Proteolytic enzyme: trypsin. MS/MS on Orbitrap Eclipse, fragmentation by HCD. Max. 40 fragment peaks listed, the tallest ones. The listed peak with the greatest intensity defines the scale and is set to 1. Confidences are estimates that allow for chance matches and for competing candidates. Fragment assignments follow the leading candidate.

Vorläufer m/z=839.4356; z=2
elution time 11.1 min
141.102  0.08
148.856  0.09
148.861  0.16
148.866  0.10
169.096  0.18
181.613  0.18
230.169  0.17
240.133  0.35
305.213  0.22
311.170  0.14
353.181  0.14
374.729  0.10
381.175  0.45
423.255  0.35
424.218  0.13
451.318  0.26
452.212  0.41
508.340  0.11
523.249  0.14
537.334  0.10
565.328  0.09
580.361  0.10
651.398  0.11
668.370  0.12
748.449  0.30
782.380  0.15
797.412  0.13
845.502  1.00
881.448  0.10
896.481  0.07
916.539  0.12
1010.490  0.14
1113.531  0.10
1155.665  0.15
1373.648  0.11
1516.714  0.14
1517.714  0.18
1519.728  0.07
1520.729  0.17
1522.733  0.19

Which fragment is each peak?
305.213 -> intact tag, 451.318 -> y1, 508.340 -> y2, 537.334 -> a2, 565.328 -> b2, 668.370 -> y3, 782.380 -> b4, 797.412 -> y4, 881.448 -> b5, 896.481 -> y5, 1010.490 -> b6, 1113.531 -> y7

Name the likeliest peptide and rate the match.
[TMTpro]-PYGC[Carbamidomethyl]VEC[Carbamidomethyl]GK[TMTpro]
Confidence in the match: 0.90

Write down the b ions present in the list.
b2, b4, b5 and b6.